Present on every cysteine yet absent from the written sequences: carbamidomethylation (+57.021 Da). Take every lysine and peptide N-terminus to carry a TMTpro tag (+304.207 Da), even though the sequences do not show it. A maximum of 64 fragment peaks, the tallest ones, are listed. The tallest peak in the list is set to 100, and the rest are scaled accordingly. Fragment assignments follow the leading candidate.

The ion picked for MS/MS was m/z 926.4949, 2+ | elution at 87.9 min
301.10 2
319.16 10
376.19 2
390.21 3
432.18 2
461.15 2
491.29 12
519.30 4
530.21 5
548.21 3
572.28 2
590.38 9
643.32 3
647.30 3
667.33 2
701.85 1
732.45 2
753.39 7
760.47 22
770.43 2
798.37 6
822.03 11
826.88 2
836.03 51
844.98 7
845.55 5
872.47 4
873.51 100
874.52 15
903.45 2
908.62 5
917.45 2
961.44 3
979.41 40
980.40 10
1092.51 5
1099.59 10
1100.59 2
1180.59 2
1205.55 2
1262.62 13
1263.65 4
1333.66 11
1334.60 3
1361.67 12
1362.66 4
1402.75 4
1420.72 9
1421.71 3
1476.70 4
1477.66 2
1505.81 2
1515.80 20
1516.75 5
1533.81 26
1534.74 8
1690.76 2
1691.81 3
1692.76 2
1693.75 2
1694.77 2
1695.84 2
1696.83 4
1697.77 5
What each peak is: 301.10 -> y2-H2O, 319.16 -> y2, 376.19 -> b1, 432.18 -> y3, 491.29 -> b2, 519.30 -> y4, 590.38 -> b3 or y5, 647.30 -> b4, 732.45 -> a5, 753.39 -> y6, 760.47 -> b5, 836.03 -> b13 2+, 845.55 -> a6, 873.51 -> b6, 874.52 -> b6 13C, 961.44 -> y8-H2O, 979.41 -> y8, 980.40 -> y8 13C, 1092.51 -> y9, 1099.59 -> b8, 1100.59 -> b8 13C, 1205.55 -> y10, 1262.62 -> y11 or b9, 1333.66 -> b10, 1334.60 -> b10 13C, 1361.67 -> y12, 1362.66 -> y12 13C, 1402.75 -> b11-H2O, 1420.72 -> b11, 1421.71 -> b11 13C, 1476.70 -> y13, 1477.66 -> y13 13C, 1515.80 -> b12-H2O, 1516.75 -> b12-H2O 13C, 1533.81 -> b12, 1534.74 -> b12 13C
Peptide call: ADVGLIPEYASLHY [confident, 99%]
Mods: only the fixed ones
Elemental formula: C80[13C]7H131N17[15N]2O25
Calculated monoisotopic mass: 1850.9739 Da
Precursor mass error: +0.7 ppm
Intensity explained: 83%
Bond coverage: 10 of 13
Source protein: Maltose/maltodextrin ABC transporter, substrate binding periplasmic protein MalE (KY5_2223, A0A291Q685)
Protein positions: 104-117
Protein's organism: Streptomyces formicae
Peptide ends: one end was not made by the enzyme
Order taken from the database: V3-G4, P7-E8, Y9-A10

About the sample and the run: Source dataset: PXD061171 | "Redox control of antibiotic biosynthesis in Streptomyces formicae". Species: Streptomyces formicae. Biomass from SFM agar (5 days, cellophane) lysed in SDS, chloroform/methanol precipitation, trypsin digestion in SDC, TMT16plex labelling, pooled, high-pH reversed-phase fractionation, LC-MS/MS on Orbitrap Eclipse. Recorded for this sample: material: whole-cell biomass; medium: SFM agar; time: 5 days growth. Proteolytic enzyme: trypsin. The measurements used Orbitrap Eclipse as the mass spectrometer and CID for fragmentation. The fragment scans are low resolution (about ±0.5 m/z).